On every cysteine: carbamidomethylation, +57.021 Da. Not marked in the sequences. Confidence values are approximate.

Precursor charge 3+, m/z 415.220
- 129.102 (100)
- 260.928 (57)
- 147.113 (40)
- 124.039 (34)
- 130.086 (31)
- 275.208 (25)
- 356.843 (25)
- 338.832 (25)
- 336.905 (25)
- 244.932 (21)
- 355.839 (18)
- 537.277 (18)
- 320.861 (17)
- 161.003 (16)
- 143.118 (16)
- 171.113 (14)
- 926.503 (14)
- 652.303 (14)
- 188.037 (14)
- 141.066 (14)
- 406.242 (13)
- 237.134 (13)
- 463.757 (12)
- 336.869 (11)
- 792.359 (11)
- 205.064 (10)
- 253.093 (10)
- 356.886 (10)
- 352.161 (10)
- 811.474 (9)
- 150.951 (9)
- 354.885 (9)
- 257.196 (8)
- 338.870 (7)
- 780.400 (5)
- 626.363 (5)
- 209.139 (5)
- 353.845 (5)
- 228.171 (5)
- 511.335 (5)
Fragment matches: y1-H2O (129.102); y1 (147.113); y1-NH3 (130.086); y2 (275.208); y9^2 (537.277); a2 (143.118); b2 (171.113); y8 (926.503); y7^2 (406.242); y8^2 (463.757); int. DHV (352.161); y7 (811.474); y2-H2O (257.196); y5 (626.363); y4 (511.335)
Putative peptide: LGM(+15.99)N(+0.98)GKDHVKK
Confidence: confident
Mods: oxidation on M3 and deamidation on N4
Molecular formula: C52H90N16O17S
Monoisotopic mass: 1242.6391 Da
Taxon: Treponema denticola
Order taken from the database: L1-G2, G5-K6, H8-V9

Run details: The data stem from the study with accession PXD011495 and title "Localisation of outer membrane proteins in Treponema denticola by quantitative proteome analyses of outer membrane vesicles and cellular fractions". The material is from Treponema denticola ATCC 35405. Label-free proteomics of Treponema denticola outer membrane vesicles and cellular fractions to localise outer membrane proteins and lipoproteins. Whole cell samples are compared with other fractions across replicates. The protease here was trypsin. Spectra were recorded on Q Exactive using HCD fragmentation.